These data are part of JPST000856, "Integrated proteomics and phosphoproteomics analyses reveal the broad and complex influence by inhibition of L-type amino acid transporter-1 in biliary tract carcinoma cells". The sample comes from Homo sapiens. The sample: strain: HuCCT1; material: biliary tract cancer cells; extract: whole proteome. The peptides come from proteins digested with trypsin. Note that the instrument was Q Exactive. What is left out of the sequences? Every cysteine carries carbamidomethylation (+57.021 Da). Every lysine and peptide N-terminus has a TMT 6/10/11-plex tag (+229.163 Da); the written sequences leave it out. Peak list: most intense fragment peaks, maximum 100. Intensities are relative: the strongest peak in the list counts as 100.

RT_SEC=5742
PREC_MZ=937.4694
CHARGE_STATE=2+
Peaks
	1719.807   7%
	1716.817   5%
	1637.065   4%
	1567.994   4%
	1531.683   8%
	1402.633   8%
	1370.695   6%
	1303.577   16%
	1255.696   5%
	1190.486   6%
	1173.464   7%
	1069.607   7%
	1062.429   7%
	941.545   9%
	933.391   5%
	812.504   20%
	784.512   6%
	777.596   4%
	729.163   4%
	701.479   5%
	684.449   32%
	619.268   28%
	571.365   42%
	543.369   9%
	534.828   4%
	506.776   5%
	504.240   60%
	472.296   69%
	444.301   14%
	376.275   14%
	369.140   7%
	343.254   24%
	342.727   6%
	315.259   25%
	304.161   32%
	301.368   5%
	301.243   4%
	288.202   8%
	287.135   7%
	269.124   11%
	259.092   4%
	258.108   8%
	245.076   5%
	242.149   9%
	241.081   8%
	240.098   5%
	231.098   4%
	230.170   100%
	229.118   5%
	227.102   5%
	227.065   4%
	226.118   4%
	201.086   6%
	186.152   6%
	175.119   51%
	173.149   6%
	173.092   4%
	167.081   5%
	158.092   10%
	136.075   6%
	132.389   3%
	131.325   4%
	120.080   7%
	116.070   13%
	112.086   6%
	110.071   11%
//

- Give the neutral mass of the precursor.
  First m/z − 1.00728, then × 2: 1872.924 Da.

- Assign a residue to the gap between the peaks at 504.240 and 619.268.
  Here the gap is 115.028, a match for aspartate (D) with its residue mass of 115.027.

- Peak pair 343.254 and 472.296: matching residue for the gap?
  Observed 129.042, residue mass 129.043, matched to glutamine (Q) with deamidation.

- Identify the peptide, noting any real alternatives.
  IQ[Deamidated]VLQQ[Deamidated]QADDAEER
ID confidence: 99%
Runners-up: none in contention

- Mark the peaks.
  {"112.086": "immonium R-NH3", "158.092": "y1-NH3+", "173.092": "int AE-CO", "175.119": "y1+", "201.086": "int AE", "229.118": "int Q[Deamidated]V", "230.170": "intact tag", "231.098": "int EE-CO", "241.081": "int EE-H2O", "242.149": "int LQ", "258.108": "int QQ[Deamidated]", "259.092": "int EE", "287.135": "y2-NH3+", "304.161": "y2+", "315.259": "a1+", "343.254": "b1+", "444.301": "a2+", "472.296": "b2+", "504.240": "y4+", "543.369": "a3+", "571.365": "b3+", "619.268": "y5+", "684.449": "b4+", "784.512": "a5+", "812.504": "b5+", "933.391": "y8+", "941.545": "b6+", "1062.429": "y9+", "1069.607": "b7+", "1173.464": "y10-NH3+", "1190.486": "y10+", "1303.577": "y11+", "1370.695": "b10+", "1402.633": "y12+", "1531.683": "y13+"}

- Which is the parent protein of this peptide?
  Isoform 2 of Tropomyosin alpha-3 chain (TPM3, P06753-2), residues 14 to 27; number of other genes with the same peptide: 1.

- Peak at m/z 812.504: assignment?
  m/z 812.504 is labelled b5+, which refers to the first 5 residues (IQVLQ), charge 1+.

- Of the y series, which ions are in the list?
  y1, y2, y4, y5, y8, y9, y10, y11, y12 and y13.